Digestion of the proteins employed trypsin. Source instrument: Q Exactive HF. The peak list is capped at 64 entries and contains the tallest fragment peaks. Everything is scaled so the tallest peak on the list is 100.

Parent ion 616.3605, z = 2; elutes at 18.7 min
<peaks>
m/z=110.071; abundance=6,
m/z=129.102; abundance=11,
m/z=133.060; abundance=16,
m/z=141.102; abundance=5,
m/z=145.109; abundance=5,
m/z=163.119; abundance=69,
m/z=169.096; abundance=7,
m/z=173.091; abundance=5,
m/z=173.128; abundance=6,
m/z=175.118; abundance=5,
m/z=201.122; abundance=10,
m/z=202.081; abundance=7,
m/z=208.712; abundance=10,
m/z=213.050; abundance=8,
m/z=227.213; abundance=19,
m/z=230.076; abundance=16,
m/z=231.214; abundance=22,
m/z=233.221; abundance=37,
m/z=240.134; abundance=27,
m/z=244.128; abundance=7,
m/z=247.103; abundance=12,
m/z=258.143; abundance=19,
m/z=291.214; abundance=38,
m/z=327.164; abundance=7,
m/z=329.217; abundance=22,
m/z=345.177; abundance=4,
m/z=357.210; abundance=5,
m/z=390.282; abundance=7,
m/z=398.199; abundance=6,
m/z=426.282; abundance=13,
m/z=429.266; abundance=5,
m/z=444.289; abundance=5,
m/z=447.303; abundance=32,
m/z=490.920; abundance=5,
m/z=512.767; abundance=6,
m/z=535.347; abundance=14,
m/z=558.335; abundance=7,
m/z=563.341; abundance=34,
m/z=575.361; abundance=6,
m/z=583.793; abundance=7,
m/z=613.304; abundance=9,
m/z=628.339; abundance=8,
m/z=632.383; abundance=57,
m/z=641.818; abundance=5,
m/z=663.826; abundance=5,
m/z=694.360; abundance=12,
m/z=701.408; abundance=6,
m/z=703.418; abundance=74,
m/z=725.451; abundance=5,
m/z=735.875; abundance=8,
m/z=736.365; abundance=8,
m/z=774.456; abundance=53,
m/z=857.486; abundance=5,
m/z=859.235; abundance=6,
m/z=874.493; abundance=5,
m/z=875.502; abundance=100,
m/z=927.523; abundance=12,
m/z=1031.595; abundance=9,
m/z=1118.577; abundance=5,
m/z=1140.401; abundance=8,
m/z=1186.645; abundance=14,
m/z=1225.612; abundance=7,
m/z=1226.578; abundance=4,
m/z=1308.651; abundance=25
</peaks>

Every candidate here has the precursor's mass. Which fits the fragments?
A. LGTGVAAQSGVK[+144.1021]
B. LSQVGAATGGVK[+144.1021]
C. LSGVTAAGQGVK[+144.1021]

Choice C (LSGVTAAGQGVK[+144.1021]). How many b and y ions does each candidate match? 3 for A, 5 for B and 12 for C.

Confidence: almost certain, 99%
Identified fragments:
y8: 875.502
y6: 703.418
y5: 632.383
y7: 774.456
y1: 291.214
y3: 447.303
b3-H2O: 240.134
a4: 329.217
b3: 258.143
b2: 201.122
y10: 1031.595
y2: 390.282
int(SGV): 244.128
y4-NH3: 558.335
a2: 173.128
y4: 575.361
cleaved tag: 145.109
int(TA): 173.091
b4: 357.210
y8-H2O: 857.486
int(SGVT): 345.177